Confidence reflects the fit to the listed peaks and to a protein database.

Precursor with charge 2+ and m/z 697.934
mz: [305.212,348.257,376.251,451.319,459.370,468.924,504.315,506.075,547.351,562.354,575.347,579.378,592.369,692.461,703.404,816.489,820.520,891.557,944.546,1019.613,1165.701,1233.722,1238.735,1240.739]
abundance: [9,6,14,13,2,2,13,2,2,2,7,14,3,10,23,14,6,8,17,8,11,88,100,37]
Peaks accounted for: 451.319 [y(1)+], 579.378 [y(2)+], 692.461 [y(3)+], 820.520 [y(4)+], 891.557 [y(5)+], 1019.613 [y(6)+], 376.251 [b(1)+], 575.347 [b(3)+], 703.404 [b(4)+], 816.489 [b(5)+], 944.546 [b(6)+], 562.354 [y(2)-NH3+], 348.257 [a(1)+], 547.351 [a(3)+], 305.212 [whole tag]
Candidates, best first:
1) [TMTpro]-AQAQLQK[TMTpro]	0.99
Bond coverage: 6 of 6; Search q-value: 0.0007

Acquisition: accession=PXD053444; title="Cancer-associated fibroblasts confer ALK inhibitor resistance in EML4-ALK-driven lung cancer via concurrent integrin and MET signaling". The sample material stems from Homo sapiens. Conditions of this sample: run type: fraction series; extract: whole proteome (no phospho-enrichment); tmt channels: vehicle (DMSO) or ALK inhibitor (AL1), monoculture or coculture with fibroblasts, 4 replicates each; fraction: 17. The proteins underwent trypsin digestion. Spectra from Q Exactive.